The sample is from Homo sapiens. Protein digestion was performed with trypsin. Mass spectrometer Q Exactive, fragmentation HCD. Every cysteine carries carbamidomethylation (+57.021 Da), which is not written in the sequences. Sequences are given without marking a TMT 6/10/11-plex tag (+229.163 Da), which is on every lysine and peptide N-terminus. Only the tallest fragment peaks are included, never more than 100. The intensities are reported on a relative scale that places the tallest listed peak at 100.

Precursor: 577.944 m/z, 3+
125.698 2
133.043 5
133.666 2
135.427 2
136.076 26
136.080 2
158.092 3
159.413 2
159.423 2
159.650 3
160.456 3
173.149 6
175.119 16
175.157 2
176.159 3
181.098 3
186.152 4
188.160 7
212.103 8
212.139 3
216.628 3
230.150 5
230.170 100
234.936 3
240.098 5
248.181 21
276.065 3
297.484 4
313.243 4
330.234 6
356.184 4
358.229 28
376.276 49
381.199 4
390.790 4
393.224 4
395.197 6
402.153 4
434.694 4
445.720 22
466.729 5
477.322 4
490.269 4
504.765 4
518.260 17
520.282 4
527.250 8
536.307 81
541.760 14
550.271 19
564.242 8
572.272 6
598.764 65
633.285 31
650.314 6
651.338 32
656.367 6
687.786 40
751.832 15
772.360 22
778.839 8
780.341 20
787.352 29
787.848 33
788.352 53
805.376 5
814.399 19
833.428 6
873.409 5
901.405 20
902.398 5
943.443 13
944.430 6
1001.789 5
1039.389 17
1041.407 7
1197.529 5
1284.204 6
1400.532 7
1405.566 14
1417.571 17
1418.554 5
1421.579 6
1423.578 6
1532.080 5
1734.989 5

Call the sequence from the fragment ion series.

The precursor is at m/z 577.944, its charge is 3+, and its neutral mass is 1730.810 Da.

y series read C-terminus first; origin at water plus a proton (19.018):
y1 376.276: +357.258 = K(+229.16)
y2 536.307: +160.031 = C(+57.02)
y3 651.338: +115.031 = D
y4 814.399: +163.061 = Y
y5 943.443: +129.044 = E
What is left from the last y ion to MH+: 788.37 = residues left unassigned

b series, read from the N-terminus, starting from a proton (1.007):
b1 358.229: +357.222 = Q with the terminal +229.16
b2 518.260: +160.031 = C(+57.02)
b3 633.285: +115.025 = D

Across the two ladders, b 633.285 to the complement of y 943.443: 156.10 = R

Result: QCDREYDCK, 1730.812 Da (calculated).

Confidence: 99%
Identified fragments: 133.043 [imm C(cam)]; 136.076 [imm Y]; 230.170 [cleaved tag]; 276.065 [int CD]; 330.234 [a1]; 358.229 [b1]; 376.276 [y1]; 395.197 [b4++]; 490.269 [a2]; 518.260 [b2]; 536.307 [y2]; 541.760 [y6-NH3++]; 550.271 [y6++]; 564.242 [int DREY]; 572.272 [p-NH3+++]; 598.764 [b7++]; 633.285 [b3]; 651.338 [y3]; 772.360 [b4-NH3]; 814.399 [y4]; 901.405 [b5-NH3]; 943.443 [y5]; 1197.529 [y7-NH3]